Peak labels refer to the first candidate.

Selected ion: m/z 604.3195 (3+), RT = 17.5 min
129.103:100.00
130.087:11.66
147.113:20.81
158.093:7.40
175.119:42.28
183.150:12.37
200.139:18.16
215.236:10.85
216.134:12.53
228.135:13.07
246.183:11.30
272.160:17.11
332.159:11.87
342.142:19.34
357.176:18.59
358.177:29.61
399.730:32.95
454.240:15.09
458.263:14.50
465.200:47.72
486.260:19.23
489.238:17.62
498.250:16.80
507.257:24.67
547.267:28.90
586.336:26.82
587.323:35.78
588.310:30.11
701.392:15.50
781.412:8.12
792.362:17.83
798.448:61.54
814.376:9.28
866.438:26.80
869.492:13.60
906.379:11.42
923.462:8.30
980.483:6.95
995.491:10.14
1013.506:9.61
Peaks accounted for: y1 +K 147.113; y4 +NNN 489.238; y5 +V 588.310; y6 +L 701.392; y7 +P 798.448; y7++ 399.730; y8 +A 869.492; b2 +SK 216.134; b8 814.376; b10 +KA 1013.506; b10++ 507.257; y1-H2O 129.103; y1-NH3 130.087; y3-NH3 358.177; y7-NH3 781.412; b10-H2O 995.491; b10-H2O++ 498.250; b11-NH3++ 547.267; int KA 200.139
Peptide candidates:
1. SKGHSTSEKAPLVNNNK (very high, 99%)
Formula: C75H127N25O27 | Intensity explained: 54% | Bond coverage: 8 of 16 | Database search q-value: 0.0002

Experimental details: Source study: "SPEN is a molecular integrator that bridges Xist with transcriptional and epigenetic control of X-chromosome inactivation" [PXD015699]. Sample origin: Mus musculus. Recorded for this sample: material: nuclear extract; extract: GFP-trap immunoprecipitate. The proteins were cleaved with trypsin. Setup: Q Exactive HF-X, HCD.